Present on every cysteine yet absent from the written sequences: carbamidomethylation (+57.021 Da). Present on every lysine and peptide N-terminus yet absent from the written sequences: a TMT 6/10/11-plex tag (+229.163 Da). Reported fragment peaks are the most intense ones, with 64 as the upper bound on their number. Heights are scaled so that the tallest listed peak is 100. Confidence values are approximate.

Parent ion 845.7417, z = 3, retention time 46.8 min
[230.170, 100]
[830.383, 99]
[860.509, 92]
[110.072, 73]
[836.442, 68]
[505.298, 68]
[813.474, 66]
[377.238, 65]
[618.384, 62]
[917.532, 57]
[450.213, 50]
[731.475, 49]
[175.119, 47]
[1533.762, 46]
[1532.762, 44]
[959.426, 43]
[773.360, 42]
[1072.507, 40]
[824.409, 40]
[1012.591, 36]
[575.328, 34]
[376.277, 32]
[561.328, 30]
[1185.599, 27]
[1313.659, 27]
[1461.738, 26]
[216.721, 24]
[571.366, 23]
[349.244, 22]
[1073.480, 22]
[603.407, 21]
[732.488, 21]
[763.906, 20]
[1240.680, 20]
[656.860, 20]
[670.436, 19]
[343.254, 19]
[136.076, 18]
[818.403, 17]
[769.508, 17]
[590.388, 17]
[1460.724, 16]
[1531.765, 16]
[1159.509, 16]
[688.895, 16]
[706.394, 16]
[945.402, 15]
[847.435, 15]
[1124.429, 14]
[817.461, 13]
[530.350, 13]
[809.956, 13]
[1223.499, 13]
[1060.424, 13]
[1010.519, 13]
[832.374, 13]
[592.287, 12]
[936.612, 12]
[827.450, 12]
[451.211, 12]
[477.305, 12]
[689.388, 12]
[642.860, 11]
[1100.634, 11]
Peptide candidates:
1. IIDVVQDHYVDWEQDM(+15.99)ER (confidence 99%)
Modifications: oxidation on M16 | Formula: C108[13C]4H168N27[15N]O37S | Monoisotopic mass: 2534.1950 Da | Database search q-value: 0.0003
Peak labels: whole tag (230.170); Imm-H (110.072); y1+ (175.119); precursor-CH4SO+++ (824.409); b7+ (1012.591); b8++ (575.328); b3+ (571.366); b11++ (763.906); b9++ (656.860); b4+ (670.436); b1+ (343.254); Imm-Y (136.076); b5+ (769.508); y9-CH4SO+ (1159.509); b10++ (706.394); y7-CH4SO+ (945.402); y8+ (1124.429); y9+ (1223.499)
Probably co-isolated: FQLLEGPPESMGR (2+), giving y4+ (450.213); b2+ (505.298); b3+ (618.384); y7+ (773.360); y8+ (830.383); b5+ (860.509); b6+ (917.532); y9+ (959.426); y10+ (1072.507); y11+ (1185.599); b9+ (1240.680); y12+ (1313.659)

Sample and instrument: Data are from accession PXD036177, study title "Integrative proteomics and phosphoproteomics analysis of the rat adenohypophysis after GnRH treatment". The specimen is from Rattus norvegicus. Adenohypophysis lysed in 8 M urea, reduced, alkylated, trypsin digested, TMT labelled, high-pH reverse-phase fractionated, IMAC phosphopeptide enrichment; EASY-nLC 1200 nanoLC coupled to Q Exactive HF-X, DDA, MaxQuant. Conditions of this sample: material: adenohypophysis; multiplexed conditions: negative control and GnRH (gonadorelin) treated. For digestion, trypsin was used. The method of fragmentation was HCD.